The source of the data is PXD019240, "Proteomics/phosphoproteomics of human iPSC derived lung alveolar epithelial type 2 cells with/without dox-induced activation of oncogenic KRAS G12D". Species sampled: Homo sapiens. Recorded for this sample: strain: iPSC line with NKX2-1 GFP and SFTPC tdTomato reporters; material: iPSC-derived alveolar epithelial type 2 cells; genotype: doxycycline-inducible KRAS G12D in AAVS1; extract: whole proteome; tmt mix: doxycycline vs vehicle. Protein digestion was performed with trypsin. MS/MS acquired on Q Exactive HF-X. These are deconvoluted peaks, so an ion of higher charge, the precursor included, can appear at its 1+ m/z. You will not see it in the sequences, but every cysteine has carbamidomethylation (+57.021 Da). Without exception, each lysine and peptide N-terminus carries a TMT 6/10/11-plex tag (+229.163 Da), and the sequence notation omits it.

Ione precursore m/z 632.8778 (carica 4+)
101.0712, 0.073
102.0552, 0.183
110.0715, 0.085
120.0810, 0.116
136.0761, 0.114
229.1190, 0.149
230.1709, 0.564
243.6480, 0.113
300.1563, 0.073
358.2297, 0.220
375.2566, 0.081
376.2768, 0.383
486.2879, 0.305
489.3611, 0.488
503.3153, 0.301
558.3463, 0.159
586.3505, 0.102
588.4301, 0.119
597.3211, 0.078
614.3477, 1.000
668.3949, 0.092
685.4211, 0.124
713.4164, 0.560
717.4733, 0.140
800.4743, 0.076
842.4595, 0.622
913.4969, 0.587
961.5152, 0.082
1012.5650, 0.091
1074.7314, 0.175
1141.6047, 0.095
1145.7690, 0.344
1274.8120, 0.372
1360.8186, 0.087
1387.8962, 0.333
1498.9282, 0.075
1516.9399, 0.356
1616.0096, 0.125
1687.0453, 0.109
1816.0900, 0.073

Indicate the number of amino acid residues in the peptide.
Number of residues: 16.

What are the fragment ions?
101.0712 Imm-Q, 102.0552 Imm-E, 229.1190 VE internal, 230.1709 cleaved tag, 300.1563 VEA internal, 358.2297 b1, 376.2768 y1, 486.2879 b2, 489.3611 y2, 558.3463 EAK internal, 586.3505 a3, 588.4301 y3, 597.3211 b3-NH3, 614.3477 b3, 685.4211 a4, 713.4164 b4, 717.4733 y4, 842.4595 b5, 913.4969 b6, 1012.5650 b7, 1074.7314 y5, 1141.6047 b8, 1145.7690 y6, 1274.8120 y7, 1387.8962 y8, 1498.9282 y9-H2O, 1516.9399 y9, 1616.0096 y10, 1687.0453 y11, 1816.0900 y12

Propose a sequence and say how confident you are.
QQQVEAVELEAKEVLK
Est. probability: 99%

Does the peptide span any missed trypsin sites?
1 altogether: after K12.

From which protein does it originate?
Kinectin (KTN1, Q86UP2), residues 1062 to 1077.

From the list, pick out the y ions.
y1, y2, y3, y4, y5, y6, y7, y8, y9, y10, y11 and y12.

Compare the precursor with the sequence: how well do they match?
That is an error of -0.4 ppm, since the calculated m/z is 632.8780.